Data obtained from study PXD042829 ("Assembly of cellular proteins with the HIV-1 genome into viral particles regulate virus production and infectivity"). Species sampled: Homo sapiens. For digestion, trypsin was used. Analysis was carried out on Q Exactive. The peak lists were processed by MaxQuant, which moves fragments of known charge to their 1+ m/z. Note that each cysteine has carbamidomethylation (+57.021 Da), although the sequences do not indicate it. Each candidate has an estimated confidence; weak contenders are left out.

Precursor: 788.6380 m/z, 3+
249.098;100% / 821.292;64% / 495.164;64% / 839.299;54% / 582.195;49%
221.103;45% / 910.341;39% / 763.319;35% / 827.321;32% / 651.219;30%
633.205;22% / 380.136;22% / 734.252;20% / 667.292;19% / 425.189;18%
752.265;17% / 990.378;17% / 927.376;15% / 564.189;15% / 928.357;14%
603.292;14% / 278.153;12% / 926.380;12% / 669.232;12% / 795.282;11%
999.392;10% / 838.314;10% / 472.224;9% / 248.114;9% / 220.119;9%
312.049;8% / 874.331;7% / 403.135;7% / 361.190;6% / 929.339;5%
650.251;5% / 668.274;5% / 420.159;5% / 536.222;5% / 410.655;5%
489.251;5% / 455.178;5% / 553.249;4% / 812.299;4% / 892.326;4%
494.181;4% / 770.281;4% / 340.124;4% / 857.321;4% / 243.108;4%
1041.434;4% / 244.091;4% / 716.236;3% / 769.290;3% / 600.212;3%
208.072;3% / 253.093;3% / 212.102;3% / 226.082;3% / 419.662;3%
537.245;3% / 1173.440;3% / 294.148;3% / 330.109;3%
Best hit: (pyro)-QHMDSSTSAASSSNYCNQMM(ox)K
Chance of being right: 0.60
Other possibilities: (pyro)-QHMDSSTSAASSSNYCNQM(ox)MK (confidence 0.40)
Fragment ions (first sequence): 294.148 [y2] | 425.189 [y3] | 553.249 [y4] | 667.292 [y5] | 827.321 [y6] | 990.378 [y7] | 249.098 [b2] | 380.136 [b3] | 495.164 [b4] | 582.195 [b5] | 669.232 [b6] | 770.281 [b7] | 857.321 [b8] | 928.357 [b9] | 999.392 [b10] | 1173.440 [b12] | 769.290 [b15 2+] | 361.190 [y3-CH4SO] | 489.251 [y4-CH4SO] | 536.222 [y4-NH3] | 603.292 [y5-CH4SO] | 650.251 [y5-NH3] | 763.319 [y6-CH4SO] | 926.380 [y17-H2O 2+] | 564.189 [b5-H2O] | 651.219 [b6-H2O] | 752.265 [b7-H2O] | 839.299 [b8-H2O] | 420.159 [b8-H2O 2+] | 910.341 [b9-H2O] | 221.103 [a2] | 243.108 [internal NQ]